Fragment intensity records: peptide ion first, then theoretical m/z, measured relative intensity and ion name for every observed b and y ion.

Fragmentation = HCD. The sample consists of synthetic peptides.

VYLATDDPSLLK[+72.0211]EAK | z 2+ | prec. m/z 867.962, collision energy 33
mz 147.113; i 7; ion y1
mz 218.150; i 8; ion y2
mz 263.139; i 100; ion b2
mz 347.193; i 7; ion y3
mz 376.223; i 28; ion b3
mz 447.260; i 4; ion b4
mz 479.284; i 7; ion y8^2
mz 536.798; i 1; ion y9^2
mz 547.309; i 26; ion y4
mz 548.308; i 5; ion b5
mz 660.393; i 17; ion y5
mz 663.335; i 1; ion b6
mz 773.477; i 7; ion y6
mz 778.362; i 1; ion b7
mz 860.509; i 7; ion y7
mz 957.562; i 98; ion y8
mz 1072.589; i 22; ion y9
mz 1187.615; i 23; ion y10
mz 1188.615; i 11; ion b11
mz 1288.663; i 40; ion y11
mz 1359.700; i 37; ion y12
mz 1472.784; i 13; ion y13

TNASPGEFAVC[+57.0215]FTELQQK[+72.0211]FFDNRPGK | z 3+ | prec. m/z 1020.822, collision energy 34
mz 147.113; i 13; ion y1
mz 216.098; i 100; ion b2
mz 287.135; i 74; ion b3
mz 301.187; i 19; ion y3
mz 374.167; i 12; ion b4
mz 457.288; i 10; ion y4
mz 571.331; i 68; ion y5
mz 686.358; i 23; ion y6
mz 833.426; i 26; ion y7
mz 980.495; i 48; ion y8
mz 1040.986; i 20; ion b18^2
mz 1180.611; i 27; ion y9
mz 1308.670; i 27; ion y10
mz 1436.728; i 27; ion y11
mz 1549.812; i 11; ion y12
mz 1678.855; i 9; ion y13
mz 1779.902; i 16; ion y14

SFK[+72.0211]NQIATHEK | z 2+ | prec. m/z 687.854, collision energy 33
mz 147.113; i 17; ion y1
mz 235.108; i 13; ion b2
mz 276.155; i 13; ion y2
mz 413.214; i 42; ion y3
mz 435.224; i 40; ion b3
mz 514.262; i 40; ion y4
mz 549.267; i 10; ion b4
mz 570.804; i 23; ion y9^2
mz 585.299; i 56; ion y5
mz 644.338; i 9; ion y10^2
mz 677.325; i 12; ion b5
mz 698.383; i 42; ion y6
mz 790.409; i 5; ion b6
mz 826.442; i 24; ion y7
mz 940.485; i 100; ion y8
mz 1140.601; i 48; ion y9

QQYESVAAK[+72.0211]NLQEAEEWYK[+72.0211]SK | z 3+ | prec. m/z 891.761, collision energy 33
mz 147.113; i 17; ion y1
mz 234.145; i 58; ion y2
mz 434.261; i 100; ion y3
mz 556.767; i 3; ion y8^2
mz 597.324; i 94; ion y4
mz 783.404; i 77; ion y5
mz 881.418; i 4; ion b15^2
mz 912.446; i 62; ion y6
mz 1041.489; i 77; ion y7
mz 1112.526; i 95; ion y8
mz 1241.568; i 95; ion y9
mz 1369.627; i 62; ion y10
mz 1482.711; i 32; ion y11
mz 1561.749; i 3; ion b13
mz 1596.754; i 38; ion y12
mz 1796.870; i 4; ion y13

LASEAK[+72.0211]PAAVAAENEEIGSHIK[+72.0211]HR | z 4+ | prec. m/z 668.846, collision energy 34
mz 175.119; i 42; ion y1
mz 185.128; i 77; ion b2
mz 272.160; i 16; ion b3
mz 312.178; i 25; ion y2
mz 336.682; i 11; ion b6^2
mz 381.722; i 4; ion y5^2
mz 385.208; i 19; ion b7^2
mz 401.203; i 13; ion b4
mz 420.727; i 18; ion b8^2
mz 425.238; i 5; ion y6^2
mz 453.749; i 18; ion y7^2
mz 456.245; i 16; ion b9^2
mz 472.240; i 16; ion b5
mz 505.779; i 4; ion b10^2
mz 510.291; i 16; ion y8^2
mz 512.294; i 43; ion y3
mz 531.266; i 2; ion y13^3
mz 574.812; i 16; ion y9^2
mz 625.378; i 22; ion y4
mz 639.333; i 16; ion y10^2
mz 641.338; i 2; ion b13^2
mz 672.356; i 42; ion b6
mz 696.355; i 44; ion y11^2
mz 698.359; i 3; ion b14^2
mz 760.876; i 37; ion y12^2
mz 762.437; i 18; ion y5
mz 769.409; i 3; ion b7
mz 796.395; i 68; ion y13^2
mz 831.913; i 91; ion y14^2
mz 833.422; i 14; ion b23^3
mz 840.446; i 23; ion b8
mz 849.469; i 13; ion y6
mz 881.448; i 36; ion y15^2
mz 906.490; i 100; ion y7
mz 911.483; i 45; ion b9
mz 916.966; i 25; ion y16^2
mz 952.485; i 10; ion y17^2
mz 1001.011; i 32; ion y18^2
mz 1010.552; i 9; ion b10
mz 1019.574; i 44; ion y8
mz 1148.617; i 22; ion y9
mz 1277.660; i 10; ion y10
mz 1391.703; i 14; ion y11
mz 1520.745; i 5; ion y12
mz 1591.782; i 5; ion y13
mz 1662.819; i 4; ion y14

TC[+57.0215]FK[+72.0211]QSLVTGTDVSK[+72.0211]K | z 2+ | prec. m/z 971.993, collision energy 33
mz 147.113; i 85; ion y1
mz 347.229; i 55; ion y2
mz 434.261; i 100; ion y3
mz 533.329; i 37; ion y4
mz 907.473; i 42; ion y8

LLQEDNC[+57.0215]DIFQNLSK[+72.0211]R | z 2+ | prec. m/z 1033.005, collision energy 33
mz 175.119; i 100; ion y1
mz 227.175; i 16; ion b2
mz 355.234; i 12; ion b3
mz 462.267; i 25; ion y3
mz 484.277; i 11; ion b4
mz 575.351; i 9; ion y4
mz 599.304; i 15; ion b5
mz 689.394; i 19; ion y5
mz 817.453; i 21; ion y6
mz 964.521; i 46; ion y7
mz 1077.605; i 20; ion y8
mz 1192.632; i 21; ion y9